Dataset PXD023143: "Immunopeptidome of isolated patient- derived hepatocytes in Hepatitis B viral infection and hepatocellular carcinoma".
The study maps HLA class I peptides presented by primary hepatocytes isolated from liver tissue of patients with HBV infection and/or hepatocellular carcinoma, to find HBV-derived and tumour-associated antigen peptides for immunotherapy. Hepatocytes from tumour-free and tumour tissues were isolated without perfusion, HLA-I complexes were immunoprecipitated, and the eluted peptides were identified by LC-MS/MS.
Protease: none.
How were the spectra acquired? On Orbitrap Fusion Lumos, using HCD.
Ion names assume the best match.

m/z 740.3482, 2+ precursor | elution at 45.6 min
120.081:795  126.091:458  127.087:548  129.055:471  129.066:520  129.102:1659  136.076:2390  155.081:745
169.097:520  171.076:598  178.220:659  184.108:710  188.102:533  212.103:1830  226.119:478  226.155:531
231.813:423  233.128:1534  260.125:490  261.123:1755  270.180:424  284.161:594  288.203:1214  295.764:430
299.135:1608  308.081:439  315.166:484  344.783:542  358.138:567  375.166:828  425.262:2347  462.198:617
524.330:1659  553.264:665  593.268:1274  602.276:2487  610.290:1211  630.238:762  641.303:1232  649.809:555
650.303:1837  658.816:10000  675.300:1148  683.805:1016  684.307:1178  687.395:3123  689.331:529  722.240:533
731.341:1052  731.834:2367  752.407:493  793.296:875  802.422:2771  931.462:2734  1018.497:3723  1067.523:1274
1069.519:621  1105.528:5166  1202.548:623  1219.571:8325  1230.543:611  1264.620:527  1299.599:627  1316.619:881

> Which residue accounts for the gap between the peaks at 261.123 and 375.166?
Delta = 114.043; match: asparagine (N) (residue mass 114.043).

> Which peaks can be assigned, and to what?
136.076 Imm-Y, 184.108 internal PN-CO, 212.103 internal PN, 233.128 a2, 261.123 b2, 288.203 y2, 299.135 internal PNS, 358.138 b3-NH3, 375.166 b3, 425.262 y3, 462.198 b4, 524.330 y4, 553.264 y9²⁺, 610.290 y10²⁺, 630.238 internal PNSSED, 649.809 y11-H2O²⁺, 650.303 y11-NH3²⁺, 658.816 y11²⁺, 687.395 y5, 731.341 p-H2O²⁺, 731.834 p-NH3²⁺, 793.296 b7, 802.422 y6, 931.462 y7, 1018.497 y8, 1105.528 y9, 1202.548 y10-NH3, 1219.571 y10, 1299.599 y11-NH3, 1316.619 y11

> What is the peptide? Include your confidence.
YPNSSEDYVHRI - high, 99%